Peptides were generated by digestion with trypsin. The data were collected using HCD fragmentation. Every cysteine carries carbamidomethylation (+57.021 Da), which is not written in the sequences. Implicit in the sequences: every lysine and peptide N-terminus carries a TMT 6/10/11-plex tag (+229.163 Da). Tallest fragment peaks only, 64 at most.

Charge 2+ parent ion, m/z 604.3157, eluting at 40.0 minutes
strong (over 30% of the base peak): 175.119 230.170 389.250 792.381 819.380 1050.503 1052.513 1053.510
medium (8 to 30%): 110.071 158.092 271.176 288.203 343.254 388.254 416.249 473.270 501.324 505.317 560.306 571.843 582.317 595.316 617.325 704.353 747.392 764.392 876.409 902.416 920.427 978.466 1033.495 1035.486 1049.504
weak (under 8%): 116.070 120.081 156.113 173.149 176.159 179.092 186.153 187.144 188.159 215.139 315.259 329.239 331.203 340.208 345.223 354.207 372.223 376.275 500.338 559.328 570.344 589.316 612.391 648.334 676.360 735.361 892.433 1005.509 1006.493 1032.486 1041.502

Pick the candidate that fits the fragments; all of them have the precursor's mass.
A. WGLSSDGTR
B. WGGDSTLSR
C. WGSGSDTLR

C, peptide WGSGSDTLR.

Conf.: confident, 99%
Matched peaks:
- y1, 175.119
- y2, 288.203
- y3, 389.250
- y6, 648.334
- y7, 735.361
- y8, 792.381
- b1, 416.249
- b2, 473.270
- b3, 560.306
- b4, 617.325
- b5, 704.353
- b6, 819.380
- b7, 920.427
- y1-NH3, 158.092
- y2-NH3, 271.176
- y3-NH3, 372.223
- b7-H2O, 902.416
- a1, 388.254
- a5, 676.360
- a7, 892.433
- precursor-H2O++, 595.316
- int TL-CO, 187.144
- int TL, 215.139
- tag ion, 230.170